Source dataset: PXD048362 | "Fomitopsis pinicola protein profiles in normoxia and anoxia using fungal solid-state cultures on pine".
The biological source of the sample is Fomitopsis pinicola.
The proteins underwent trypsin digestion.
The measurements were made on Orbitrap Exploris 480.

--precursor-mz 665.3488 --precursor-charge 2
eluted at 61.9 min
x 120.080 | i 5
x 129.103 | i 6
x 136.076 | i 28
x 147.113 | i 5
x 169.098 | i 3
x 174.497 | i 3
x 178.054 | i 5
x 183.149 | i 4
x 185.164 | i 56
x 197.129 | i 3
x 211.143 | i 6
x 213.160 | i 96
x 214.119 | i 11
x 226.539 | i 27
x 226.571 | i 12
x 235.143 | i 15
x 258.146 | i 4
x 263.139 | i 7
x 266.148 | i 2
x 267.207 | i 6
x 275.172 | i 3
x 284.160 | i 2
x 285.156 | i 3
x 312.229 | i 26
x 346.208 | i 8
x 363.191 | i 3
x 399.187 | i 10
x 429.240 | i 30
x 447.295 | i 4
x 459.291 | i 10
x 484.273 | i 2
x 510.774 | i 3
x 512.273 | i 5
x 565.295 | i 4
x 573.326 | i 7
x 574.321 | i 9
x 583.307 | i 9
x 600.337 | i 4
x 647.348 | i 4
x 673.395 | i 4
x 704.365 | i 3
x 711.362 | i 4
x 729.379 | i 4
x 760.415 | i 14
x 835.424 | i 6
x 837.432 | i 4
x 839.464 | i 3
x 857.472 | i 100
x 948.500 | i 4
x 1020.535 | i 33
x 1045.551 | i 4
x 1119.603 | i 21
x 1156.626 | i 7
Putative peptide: VNAPLMMPISEK
Estimated confidence: fairly confident, 90%
Close rivals: none found
PTMs: none; Elemental formula: C58H100N14O17S2; Matched intensity: 8%; Bond coverage: 7 of 11; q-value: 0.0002; Observed mass: 1328.683 Da; Residues whose order the peaks leave open: V1-N2, L5-M6, P8-I9, S10-E11
Explained peaks:
y1-H2O+	129.103
y1+	147.113
b2+	214.119
y2-H2O+	258.146
b3+	285.156
y3+	363.191
y5+	573.326
y6+	704.365
y8+	948.500
y9+	1045.551